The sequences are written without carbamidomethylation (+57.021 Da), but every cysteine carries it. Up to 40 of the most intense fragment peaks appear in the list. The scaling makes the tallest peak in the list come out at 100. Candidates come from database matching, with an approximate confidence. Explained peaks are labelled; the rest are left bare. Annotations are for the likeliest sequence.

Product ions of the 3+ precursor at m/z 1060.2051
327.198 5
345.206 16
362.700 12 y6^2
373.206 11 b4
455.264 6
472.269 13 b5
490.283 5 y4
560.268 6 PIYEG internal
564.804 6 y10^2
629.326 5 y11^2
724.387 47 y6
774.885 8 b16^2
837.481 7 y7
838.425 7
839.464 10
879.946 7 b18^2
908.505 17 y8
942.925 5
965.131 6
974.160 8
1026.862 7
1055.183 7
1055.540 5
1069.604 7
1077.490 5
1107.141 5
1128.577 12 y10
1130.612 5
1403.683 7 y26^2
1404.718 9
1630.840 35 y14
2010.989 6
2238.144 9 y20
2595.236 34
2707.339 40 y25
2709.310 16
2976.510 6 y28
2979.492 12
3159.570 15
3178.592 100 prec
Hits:
1) TTGIVLD[Dehydrated]SGDGVTHNVPIYEGYALPHAIMR (speculative)
2) TTGIVLDSGD[Dehydrated]GVTHNVPIYEGYALPHAIMR (speculative)
3) TTGIVLDS[Dehydrated]GDGVTHNVPIYEGYALPHAIMR (speculative)
Same sequence; the site is what is uncertain.

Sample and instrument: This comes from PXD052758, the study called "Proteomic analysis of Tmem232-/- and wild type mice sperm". Source organism: Mus musculus. Sample details: material: sperm from caudal epididymis; time: 8 weeks old; multiplexed genotypes: Tmem232 knockout and wild type. Peptides were generated by digestion with trypsin. The instrument used was timsTOF Pro. Fragment peaks have been charge-reduced to 1+ wherever their charge could be determined.